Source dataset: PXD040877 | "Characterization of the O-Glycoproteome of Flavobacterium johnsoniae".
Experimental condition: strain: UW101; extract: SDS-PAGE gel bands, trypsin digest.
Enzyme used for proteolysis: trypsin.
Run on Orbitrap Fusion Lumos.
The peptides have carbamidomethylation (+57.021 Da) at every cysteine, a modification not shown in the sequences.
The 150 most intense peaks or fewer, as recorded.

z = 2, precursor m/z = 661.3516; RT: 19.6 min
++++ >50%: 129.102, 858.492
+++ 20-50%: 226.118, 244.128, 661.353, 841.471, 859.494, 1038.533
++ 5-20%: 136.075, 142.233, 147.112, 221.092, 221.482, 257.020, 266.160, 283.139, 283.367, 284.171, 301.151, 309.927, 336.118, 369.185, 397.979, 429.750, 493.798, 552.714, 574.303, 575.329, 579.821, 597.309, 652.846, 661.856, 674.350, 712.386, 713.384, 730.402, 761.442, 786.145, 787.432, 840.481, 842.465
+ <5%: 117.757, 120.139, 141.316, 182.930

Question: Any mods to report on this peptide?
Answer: None.

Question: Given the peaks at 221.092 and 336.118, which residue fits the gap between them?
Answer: Observed difference: 115.026. Matching residue: aspartate (D). Residue mass: 115.027.

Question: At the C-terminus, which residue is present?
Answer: Residue: lysine (K).

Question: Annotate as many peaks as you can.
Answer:
mz,ion
147.112,y1
284.171,y2
761.442,y6
858.492,y7
429.750,y7 2+
493.798,y8 2+
579.821,y10 2+
221.092,b2
336.118,b3
674.350,b6
787.432,b7
1038.533,b9
129.102,y1-H2O
266.160,y2-H2O
841.471,y7-NH3
652.846,precursor-NH3 2+
661.353,precursor 2+
244.128,internal-DK
301.151,internal-GDK
575.329,internal-PLINH
712.386,internal-PLINHH
136.075,immonium Y
661.856,precursor 2+ isotope
713.384,internal-PLINHH isotope
859.494,y7 isotope

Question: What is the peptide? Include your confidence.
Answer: YGDKPLINHHK
Assignment confidence: 99%

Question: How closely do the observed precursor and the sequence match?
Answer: Calculation gives m/z 661.3542, hence an error of -3.9 ppm.

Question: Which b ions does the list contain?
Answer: b2, b3, b6, b7 and b9.

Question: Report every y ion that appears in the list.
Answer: y1, y2, y6, y7, y8 and y10.